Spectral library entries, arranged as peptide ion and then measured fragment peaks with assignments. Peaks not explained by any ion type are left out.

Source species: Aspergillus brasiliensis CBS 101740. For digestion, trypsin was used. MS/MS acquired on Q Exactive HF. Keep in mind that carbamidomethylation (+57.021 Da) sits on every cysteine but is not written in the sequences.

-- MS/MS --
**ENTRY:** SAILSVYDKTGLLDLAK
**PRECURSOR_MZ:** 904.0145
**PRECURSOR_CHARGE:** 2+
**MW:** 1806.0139
Peak m/z	I	Annotation
129.102	223	y1-H2O
130.086	103	y1-NH3
136.076	92	Y immonium
147.112	311	y1
159.075	244	b2
200.139	124	y2-H2O
201.122	131	y2-NH3
218.149	349	y2
272.160	999	b3
331.233	149	y3
385.243	119	b4
446.260	175	y4
454.266	167	b5-H2O
472.273	129	b5
618.836	121	y11^2+
711.889	227	y13^2+
729.446	207	y7
768.438	156	y14^2+
830.501	192	y8
958.588	182	y9
1073.616	229	y10
1236.682	555	y11
1335.747	223	y12
1422.769	361	y13
Certainty: 0.99

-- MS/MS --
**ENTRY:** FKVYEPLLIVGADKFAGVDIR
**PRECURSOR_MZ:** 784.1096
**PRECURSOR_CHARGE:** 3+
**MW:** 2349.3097
Peak m/z	I	Annotation
175.119	217	y1
183.149	239	int. PL-CO
211.145	319	int. PL
213.161	94	int. IV
276.171	509	b2
288.203	999	y2
324.228	254	int. PLL
357.227	95	b3-H2O
375.239	387	b3
437.312	165	int. PLLI
630.360	188	y6
737.413	168	y14^2+
777.419	298	y7
842.491	582	y16^2+
905.518	211	y8
907.009	215	y17^2+
988.538	163	y18^2+
1073.554	96	y10-H2O
1148.611	740	y11
1247.669	664	y12
1360.748	314	y13
1473.838	118	y14
Certainty: 0.99

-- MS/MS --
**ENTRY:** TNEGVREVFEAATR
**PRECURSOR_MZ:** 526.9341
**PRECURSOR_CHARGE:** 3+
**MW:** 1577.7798
Peak m/z	I	Annotation
112.087	104	R-NH3 immonium
120.081	933	F immonium
158.091	144	y1-NH3
175.119	660	y1
216.097	409	b2
259.139	124	y2-NH3
276.166	150	y2
347.203	194	y3
418.239	632	y4
529.268	111	y5-H2O
539.790	132	y9^2+
547.284	418	y5
589.322	115	y10^2+
617.830	999	y11^2+
652.316	122	b12^2+
673.841	114	y12-NH3^2+
682.351	964	y12^2+
694.349	376	y6
739.374	438	y13^2+
769.340	127	b7-NH3
868.413	139	b8-NH3
Certainty: 0.99

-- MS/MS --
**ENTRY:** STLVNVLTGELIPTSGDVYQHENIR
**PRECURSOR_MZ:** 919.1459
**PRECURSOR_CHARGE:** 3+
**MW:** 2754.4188
Peak m/z	I	Annotation
189.086	48	b2
197.127	32	int. TL-H2O
214.120	96	int. VN
215.139	41	int. TL
243.134	44	int. EL
284.160	307	b3-H2O
288.119	95	int. TGE
300.156	134	int. GEL
302.172	107	b3
313.185	35	int. VNV
327.202	65	int. LVN
391.197	31	int. VYQ
413.240	29	int. GELI
458.188	38	int. PTSGD
480.245	31	y7^2+
497.273	58	b5-H2O
498.257	73	b5-NH3
515.281	66	b5
531.286	41	y4
597.329	42	b6-NH3
614.345	68	b6
659.312	33	y11^2+
668.342	85	y5
749.856	44	y13-NH3^2+
758.361	430	y13^2+
796.405	42	y6
814.897	60	y14^2+
959.471	105	y7
1058.526	75	y8
1071.541	33	y19^2+
1112.545	31	y20-NH3^2+
1173.570	37	y9
1230.583	63	y10
1317.603	78	y11
1418.664	53	y12
1497.708	36	y13-H2O
1498.690	69	y13-NH3
1515.718	999	y13
1628.783	71	y14
Certainty: 0.99

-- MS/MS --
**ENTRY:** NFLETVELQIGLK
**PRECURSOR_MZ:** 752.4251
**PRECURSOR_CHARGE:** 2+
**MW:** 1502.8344
Peak m/z	I	Annotation
120.081	360	F immonium
129.102	144	y1-H2O
147.112	80	y1
234.123	999	a2
242.149	85	int. LQ
243.134	80	int. LE
262.119	502	b2
317.218	169	y3
344.181	65	int. LET
375.201	392	b3
430.300	169	y4
558.355	86	y5
671.441	186	y6
800.484	331	y7
899.550	197	y8
1000.598	355	y9
1129.637	280	y10
1242.725	207	y11
Certainty: 0.99